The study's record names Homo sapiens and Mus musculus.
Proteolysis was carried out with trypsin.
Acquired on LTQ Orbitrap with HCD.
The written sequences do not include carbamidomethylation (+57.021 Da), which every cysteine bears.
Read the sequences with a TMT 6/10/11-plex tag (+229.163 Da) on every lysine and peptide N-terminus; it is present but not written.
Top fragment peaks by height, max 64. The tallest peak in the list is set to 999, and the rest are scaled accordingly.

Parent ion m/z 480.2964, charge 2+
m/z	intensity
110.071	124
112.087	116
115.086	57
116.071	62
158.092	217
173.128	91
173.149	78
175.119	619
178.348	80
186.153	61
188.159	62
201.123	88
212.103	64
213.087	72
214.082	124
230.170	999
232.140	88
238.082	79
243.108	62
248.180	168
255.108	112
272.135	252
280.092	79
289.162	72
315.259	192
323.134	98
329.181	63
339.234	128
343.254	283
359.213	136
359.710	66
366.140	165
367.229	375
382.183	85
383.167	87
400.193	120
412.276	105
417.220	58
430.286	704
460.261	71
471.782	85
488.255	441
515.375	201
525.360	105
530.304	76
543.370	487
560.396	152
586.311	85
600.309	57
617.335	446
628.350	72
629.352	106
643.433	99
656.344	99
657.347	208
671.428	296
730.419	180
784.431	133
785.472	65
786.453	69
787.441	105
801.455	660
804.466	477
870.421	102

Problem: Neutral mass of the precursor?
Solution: A neutral mass of 958.578 Da follows from (m/z − 1.00728) × 2.

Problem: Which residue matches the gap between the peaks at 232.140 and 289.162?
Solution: Observed difference: 57.022. Matching residue: glycine (G). Residue mass: 57.021.

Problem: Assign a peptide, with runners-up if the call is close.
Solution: LSLGAGGR (confidence 98%)

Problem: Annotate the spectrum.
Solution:
| m/z | ion |
|---|---|
| 112.087 | R-NH3 immonium |
| 158.092 | y1-NH3 |
| 175.119 | y1 |
| 230.170 | whole tag |
| 232.140 | y2 |
| 243.108 | GAGG internal |
| 272.135 | y3-NH3 |
| 289.162 | y3 |
| 315.259 | a1 |
| 329.181 | SLGA internal |
| 343.254 | b1 |
| 400.193 | y5-NH3 |
| 412.276 | b2-H2O |
| 417.220 | y5 |
| 430.286 | b2 |
| 471.782 | precursor-NH3²⁺ |
| 515.375 | a3 |
| 525.360 | b3-H2O |
| 530.304 | y6 |
| 543.370 | b3 |
| 600.309 | y7-NH3 |
| 617.335 | y7 |
| 643.433 | a5 |
| 671.428 | b5 |
| 785.472 | b7 |

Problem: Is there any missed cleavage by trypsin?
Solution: No, none.

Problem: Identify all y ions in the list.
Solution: y1, y2, y3, y5, y6 and y7.

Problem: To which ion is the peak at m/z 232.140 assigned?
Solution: The peak at m/z 232.140 comes from y2, that is, the last 2 residues (GR), charge 1+.

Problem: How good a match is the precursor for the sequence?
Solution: The calculated m/z comes out at 480.2954, for an error of +2.1 ppm.